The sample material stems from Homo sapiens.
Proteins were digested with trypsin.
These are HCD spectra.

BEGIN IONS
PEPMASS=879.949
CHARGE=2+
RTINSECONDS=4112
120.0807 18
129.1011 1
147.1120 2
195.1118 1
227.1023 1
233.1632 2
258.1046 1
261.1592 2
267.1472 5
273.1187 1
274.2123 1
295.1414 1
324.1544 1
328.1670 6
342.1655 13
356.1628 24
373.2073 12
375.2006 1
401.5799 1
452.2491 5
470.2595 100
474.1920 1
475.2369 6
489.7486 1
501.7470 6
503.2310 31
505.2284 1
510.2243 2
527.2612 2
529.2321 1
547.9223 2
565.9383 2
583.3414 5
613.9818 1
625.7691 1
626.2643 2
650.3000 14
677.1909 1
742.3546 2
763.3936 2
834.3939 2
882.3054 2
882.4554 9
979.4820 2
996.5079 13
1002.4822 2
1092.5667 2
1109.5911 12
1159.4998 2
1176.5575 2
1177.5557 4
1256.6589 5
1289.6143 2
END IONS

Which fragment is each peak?
y1 (147.1120) | y3 (373.2073) | y4 (470.2595) | y5 (583.3414) | y9 (996.5079) | y10 (1109.5911) | y11 (1256.6589) | b3 (356.1628) | b4 (503.2310) | b5 (650.3000) | b10 (1176.5575) | y1-H2O (129.1011) | y4-H2O (452.2491) | y9-NH3 (979.4820) | y9-H2O^2 (489.7486) | y10-NH3 (1092.5667) | a3 (328.1670) | a4 (475.2369) | int. PP (195.1118) | int. PE (227.1023) | int. IF-CO (233.1632) | int. IF (261.1592) | int. FF-CO (267.1472) | int. FF (295.1414) | int. PPE (324.1544) | int. FLN (375.2006) | Imm-F (120.0807)

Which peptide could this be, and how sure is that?
(pyro)-QMIFFLNGNQLPPEK
Posterior probability: 99%